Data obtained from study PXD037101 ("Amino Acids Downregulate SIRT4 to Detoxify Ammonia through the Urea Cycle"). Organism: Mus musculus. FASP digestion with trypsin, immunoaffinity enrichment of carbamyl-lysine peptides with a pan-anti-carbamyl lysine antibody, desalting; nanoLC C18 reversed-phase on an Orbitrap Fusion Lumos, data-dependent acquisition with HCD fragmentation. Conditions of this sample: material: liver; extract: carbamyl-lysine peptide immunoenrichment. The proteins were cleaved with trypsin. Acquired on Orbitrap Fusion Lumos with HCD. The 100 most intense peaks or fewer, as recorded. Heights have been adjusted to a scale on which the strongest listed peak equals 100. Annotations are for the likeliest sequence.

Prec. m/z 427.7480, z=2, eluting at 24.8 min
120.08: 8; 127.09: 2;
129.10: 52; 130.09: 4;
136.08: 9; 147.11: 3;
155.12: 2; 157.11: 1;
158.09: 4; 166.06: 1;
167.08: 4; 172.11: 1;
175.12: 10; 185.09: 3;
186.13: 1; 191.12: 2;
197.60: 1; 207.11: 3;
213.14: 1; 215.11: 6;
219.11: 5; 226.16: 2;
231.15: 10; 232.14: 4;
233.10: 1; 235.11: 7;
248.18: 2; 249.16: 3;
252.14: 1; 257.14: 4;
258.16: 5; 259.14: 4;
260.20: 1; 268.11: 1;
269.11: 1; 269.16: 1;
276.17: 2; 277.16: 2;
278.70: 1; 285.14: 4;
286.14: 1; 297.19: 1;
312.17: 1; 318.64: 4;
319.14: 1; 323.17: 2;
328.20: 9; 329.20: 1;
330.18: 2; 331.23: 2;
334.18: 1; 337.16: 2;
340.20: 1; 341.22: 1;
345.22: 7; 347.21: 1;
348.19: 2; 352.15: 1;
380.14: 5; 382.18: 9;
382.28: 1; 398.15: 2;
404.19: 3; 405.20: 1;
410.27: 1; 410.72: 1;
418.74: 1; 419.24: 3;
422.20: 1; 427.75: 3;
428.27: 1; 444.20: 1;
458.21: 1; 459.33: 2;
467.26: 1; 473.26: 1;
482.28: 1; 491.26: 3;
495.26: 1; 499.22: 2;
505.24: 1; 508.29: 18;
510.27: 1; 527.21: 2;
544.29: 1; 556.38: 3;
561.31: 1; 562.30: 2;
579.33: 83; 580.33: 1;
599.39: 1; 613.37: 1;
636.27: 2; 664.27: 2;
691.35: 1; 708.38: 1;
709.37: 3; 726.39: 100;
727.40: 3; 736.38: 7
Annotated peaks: 120.08 (F immonium); 136.08 (Y immonium); 158.09 (y1-NH3); 175.12 (y1); 191.12 (internal FA-CO); 207.11 (internal AY-CO); 215.11 (y2-NH3); 219.11 (internal FA); 232.14 (y2); 235.11 (internal AY); 248.18 (a2); 249.16 (internal YL-CO); 258.16 (b2-H2O); 259.14 (b2-NH3); 276.17 (b2); 277.16 (internal YL); 328.20 (y3-NH3); 329.20 (b3-H2O); 330.18 (b3-NH3); 334.18 (internal YLG); 345.22 (y3); 347.21 (b3); 348.19 (internal AYL); 382.18 (internal FAY); 418.74 (precursor-H2O^2); 419.24 (precursor-NH3^2); 427.75 (precursor^2); 491.26 (y4-NH3); 495.26 (internal FAYL); 508.29 (y4); 510.27 (b4); 562.30 (y5-NH3); 579.33 (y5); 580.33 (y5 iso1); 709.37 (y6-NH3); 726.39 (y6); 727.40 (y6 iso1)
Top candidate: KFAYLGR (secure)
Molecular formula: C41H63N11O9 | Cleavages seen: 6 of 6 | Neutral mass: 853.481 Da | Order not fixed by the main ion series: none